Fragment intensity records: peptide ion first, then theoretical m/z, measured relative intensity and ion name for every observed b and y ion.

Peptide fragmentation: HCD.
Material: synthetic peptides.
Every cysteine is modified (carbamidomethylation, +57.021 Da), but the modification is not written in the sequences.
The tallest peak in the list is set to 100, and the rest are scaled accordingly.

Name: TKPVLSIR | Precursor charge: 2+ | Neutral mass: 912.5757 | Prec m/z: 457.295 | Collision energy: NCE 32
MZ|Relative intensity [%]|ion
684.440|100|y6+
375.235|83|y3+
175.119|35|y1+
488.319|19|y4+
342.724|18|y6++
230.150|12|b2+
288.203|8|y2+
587.388|7|y5+
END

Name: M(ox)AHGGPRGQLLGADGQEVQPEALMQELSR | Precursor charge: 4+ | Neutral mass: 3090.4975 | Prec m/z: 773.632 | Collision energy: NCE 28
MZ|Relative intensity [%]|ion
846.400|100|b17++
1173.593|92|y10+
781.878|51|b16++
587.300|38|y10++
689.338|35|b14++
895.934|29|b18++
632.336|27|y5+
959.963|26|b19++
763.377|24|y6+
631.825|22|b13++
717.849|19|b15++
947.498|16|y8+
567.795|16|b11++
876.461|15|y7+
596.306|11|b12++
1301.652|11|y11+
1076.541|8|y9+
504.278|8|y4+
262.151|8|y2+
564.602|8|b17+++
175.119|8|y1+
765.385|7|y13++
511.253|7|b10++
356.139|5|b3+
375.235|5|y3+
478.902|4|b15+++
1134.584|4|b11+
1021.500|4|b10+
908.416|3|b9+
950.957|3|y17++
1156.581|3|y21++
521.588|3|b16+++
739.355|2|b22+++
454.711|2|b9++
651.330|2|y11++
958.482|2|y27+++
421.552|2|b13+++
1377.669|2|b14+
382.192|2|y6++
1191.605|2|b12+
1262.642|2|b13+
1108.529|2|b22++
1092.552|1|y20++
1165.071|1|b23++
1400.720|1|y12+
597.625|1|b18+++
END

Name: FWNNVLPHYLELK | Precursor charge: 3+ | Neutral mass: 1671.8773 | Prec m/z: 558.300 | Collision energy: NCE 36
MZ|Relative intensity [%]|ion
899.499|100|y7+
260.197|31|y2+
665.387|26|y5+
1012.583|23|y8+
802.446|22|y6+
147.113|22|y1+
450.253|22|y7++
334.155|19|b2+
502.324|14|y4+
401.727|11|y6++
1111.651|6|y9+
562.241|6|b4+
506.795|3|y8++
661.309|3|b5+
389.239|3|y3+
707.351|2|b11++
763.412|2|y12++
END

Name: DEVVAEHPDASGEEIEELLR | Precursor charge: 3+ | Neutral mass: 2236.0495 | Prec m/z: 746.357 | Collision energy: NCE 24
MZ|Relative intensity [%]|ion
947.463|100|y17++
245.077|74|b2+
996.997|59|y18++
897.929|54|y16++
344.145|37|b3+
659.372|35|y5+
772.456|19|y6+
530.330|14|y4+
901.499|13|y7+
862.410|12|y15++
443.214|12|b4+
1457.712|11|y13+
797.889|10|y14++
1465.608|10|b14+
733.307|9|b14++
175.119|7|y1+
1336.565|5|b13+
288.203|5|y2+
401.287|4|y3+
729.360|4|y13++
386.732|4|y6++
1207.523|4|b12+
1063.469|4|b10+
1087.563|4|y9+
1150.501|3|b11+
668.786|3|b13++
780.352|3|b7+
1030.542|3|y8+
END

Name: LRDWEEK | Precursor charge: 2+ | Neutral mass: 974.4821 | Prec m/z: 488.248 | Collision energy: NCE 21
MZ|Relative intensity [%]|ion
700.341|100|b5+
276.155|80|y2+
829.384|43|b6+
147.113|27|y1+
385.219|22|b3+
591.277|19|y4+
706.304|7|y5+
571.299|5|b4+
270.192|3|b2+
431.706|2|y6++
350.674|1|b5++
415.196|1|b6++
END

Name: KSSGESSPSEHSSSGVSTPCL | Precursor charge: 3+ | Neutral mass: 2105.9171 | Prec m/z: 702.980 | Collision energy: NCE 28
MZ|Relative intensity [%]|ion
389.185|100|y3+
859.877|46|b18++
765.837|45|b16++
766.338|25|y15++
809.353|21|b17++
716.303|21|b15++
292.133|19|y2+
809.854|13|y16++
132.102|5|y1+
663.294|4|b7+
988.419|4|b20++
490.233|3|y4+
687.792|3|b14++
976.422|3|b10+
557.244|3|b11++
644.276|2|b13++
576.262|2|b6+
600.760|2|b12++
END

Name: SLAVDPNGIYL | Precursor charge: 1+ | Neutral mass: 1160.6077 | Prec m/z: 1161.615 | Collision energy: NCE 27
MZ|Relative intensity [%]|ion
676.366|100|y6+
867.457|58|b9+
791.393|24|y7+
754.373|20|b8+
1030.520|19|b10+
486.256|15|b5+
272.160|13|b3+
697.352|10|b7+
END

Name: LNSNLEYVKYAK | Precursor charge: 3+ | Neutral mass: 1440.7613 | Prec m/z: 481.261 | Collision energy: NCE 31
MZ|Relative intensity [%]|ion
771.440|100|y6+
900.483|96|y7+
607.824|85|y10++
664.846|63|y11++
381.213|61|y3+
228.134|57|b2+
509.308|56|y4+
1013.567|42|y8+
507.287|40|y8++
147.113|39|y1+
218.150|31|y2+
564.308|25|y9++
315.166|23|b3+
612.817|16|b10++
429.209|16|b4+
648.335|15|b11++
386.224|15|y6++
1127.609|14|y9+
450.745|11|y7++
542.293|5|b5+
304.692|3|y5++
255.158|3|y4++
671.336|2|b6+
1224.626|2|b10+
END

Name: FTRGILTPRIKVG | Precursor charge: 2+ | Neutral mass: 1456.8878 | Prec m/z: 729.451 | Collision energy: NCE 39
MZ|Relative intensity [%]|ion
1053.678|100|y10+
883.572|70|y8+
669.441|69|y6+
789.462|67|b7+
642.401|41|b11++
770.488|40|y7+
303.203|35|y3+
405.224|33|b3+
249.123|29|b2+
575.330|29|b5+
521.811|28|b9++
655.917|21|y12++
END

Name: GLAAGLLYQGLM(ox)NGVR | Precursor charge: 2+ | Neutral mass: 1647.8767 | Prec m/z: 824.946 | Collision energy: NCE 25
MZ|Relative intensity [%]|ion
1053.515|100|y9+
1166.599|65|y10+
762.393|56|y7+
890.451|52|y8+
483.293|44|b6+
596.377|40|b7+
1336.704|28|y12+
242.150|25|b3+
759.440|20|b8+
887.499|17|b9+
370.208|17|b5+
313.187|16|b4+
592.287|14|y5+
704.374|12|y13++
1279.683|11|y11+
175.119|10|y1+
445.252|10|y4+
705.371|8|y6+
739.893|8|y14++
331.209|8|y3+
171.113|7|b2+
668.856|6|y12++
1407.741|6|y13+
944.520|5|b10+
527.261|4|y9++
583.803|4|y10++
1057.604|4|b11+
1204.639|4|b12+
274.187|3|y2+
640.345|3|y11++
1318.682|2|b13+
1478.778|1|y14+
1474.772|1|b15+
END

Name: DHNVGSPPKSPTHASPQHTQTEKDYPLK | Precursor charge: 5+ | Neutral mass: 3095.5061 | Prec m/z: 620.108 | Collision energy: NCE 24
MZ|Relative intensity [%]|ion
253.093|100|b2+
792.904|94|y13++
504.911|91|b15+++
797.408|67|y21+++
475.901|61|b14+++
452.221|60|b13+++
836.420|57|y14++
610.258|57|b6+
520.313|54|y4+
871.939|46|y15++
528.939|43|y13+++
611.819|39|y10++
147.113|31|y1+
829.759|29|y22+++
722.359|26|y19+++
609.299|26|b12++
466.204|21|b4+
627.315|21|y16+++
877.777|21|y24+++
367.136|19|b3+
523.226|16|b5+
579.948|16|b17+++
680.349|16|y11++
357.250|15|y3+
765.057|15|y20+++
756.863|13|b15++
625.635|13|b18+++
557.949|12|y14+++
993.525|11|y8+
677.829|10|b13++
693.348|9|y18+++
581.628|9|y15+++
354.159|8|b7++
1121.584|7|y9+
561.295|7|y9++
659.317|6|b19+++
497.266|6|y8++
635.340|6|y5+
763.435|6|y6+
510.249|6|b10++
744.378|5|y12++
260.197|5|y2+
869.419|5|b17++
821.398|5|b23+++
262.117|4|b5++
892.477|4|y7+
305.633|4|b6++
382.221|4|y6++
713.347|4|b14++
453.902|4|y11+++
1222.631|3|y10+
702.003|3|b20+++
END

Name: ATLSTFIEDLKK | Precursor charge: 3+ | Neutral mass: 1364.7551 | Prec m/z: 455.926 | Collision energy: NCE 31
MZ|Relative intensity [%]|ion
173.092|100|b2+
632.361|85|y5+
745.445|81|y6+
540.800|73|y9++
892.514|66|y7+
147.113|42|y1+
1080.594|41|y9+
597.342|38|y10++
503.319|35|y4+
446.761|26|y7++
497.284|22|y8++
993.562|22|y8+
388.292|18|y3+
275.208|17|y2+
END

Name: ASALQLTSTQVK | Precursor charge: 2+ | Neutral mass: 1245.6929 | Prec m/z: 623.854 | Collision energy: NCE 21
MZ|Relative intensity [%]|ion
663.367|100|y6+
776.451|92|y7+
904.510|82|y8+
343.198|57|b4+
562.320|42|y5+
471.256|41|b5+
584.340|33|b6+
509.301|30|y9++
230.114|24|b3+
147.113|24|y1+
475.287|19|y4+
685.388|17|b7+
1017.594|15|y9+
544.819|15|y10++
452.759|14|y8++
246.181|11|y2+
374.240|8|y3+
159.076|8|b2+
1100.595|7|b11+
772.420|6|b8+
1088.631|5|y10+
588.335|4|y11++
1001.526|4|b10+
END

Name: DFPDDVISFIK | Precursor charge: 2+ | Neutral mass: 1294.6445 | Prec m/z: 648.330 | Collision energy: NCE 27
MZ|Relative intensity [%]|ion
517.282|100|y9++
1033.556|31|y9+
936.504|9|y8+
821.477|6|y7+
263.103|6|b2+
607.381|5|y5+
494.297|4|y4+
706.450|3|y6+
147.113|2|y1+
590.816|2|y10++
260.197|1|y2+
407.265|1|y3+
689.278|1|b6+
360.155|1|b3+
590.209|1|b5+
END